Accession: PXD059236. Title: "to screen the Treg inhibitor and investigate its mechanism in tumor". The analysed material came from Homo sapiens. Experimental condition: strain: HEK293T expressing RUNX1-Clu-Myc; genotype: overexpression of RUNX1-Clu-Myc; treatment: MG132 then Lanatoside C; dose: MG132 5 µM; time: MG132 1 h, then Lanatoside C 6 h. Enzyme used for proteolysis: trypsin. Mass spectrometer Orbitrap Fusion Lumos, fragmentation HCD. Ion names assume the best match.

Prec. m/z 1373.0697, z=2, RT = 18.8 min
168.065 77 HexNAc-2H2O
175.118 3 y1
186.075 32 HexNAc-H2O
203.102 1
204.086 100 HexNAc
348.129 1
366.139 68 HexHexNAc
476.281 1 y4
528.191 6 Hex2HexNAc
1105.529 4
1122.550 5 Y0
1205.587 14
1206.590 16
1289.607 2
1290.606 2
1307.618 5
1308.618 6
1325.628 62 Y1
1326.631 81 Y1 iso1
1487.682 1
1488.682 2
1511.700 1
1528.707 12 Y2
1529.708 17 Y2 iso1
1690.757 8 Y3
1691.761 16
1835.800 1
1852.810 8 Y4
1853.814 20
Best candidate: EQQFN[Glycan:HexNAc4Hex5]STIR - 0.90
Modified residues: an N-glycan of composition HexNAc4Hex5 on N5 | Elemental formula: C109H177N19O62 | Precursor error: -1.2 ppm | Share of listed intensity explained: 84% | Bonds covered: 2 of 8 | Measured neutral mass: 2744.125 Da | Residues the ladder does not order: E1-N5, S6-I8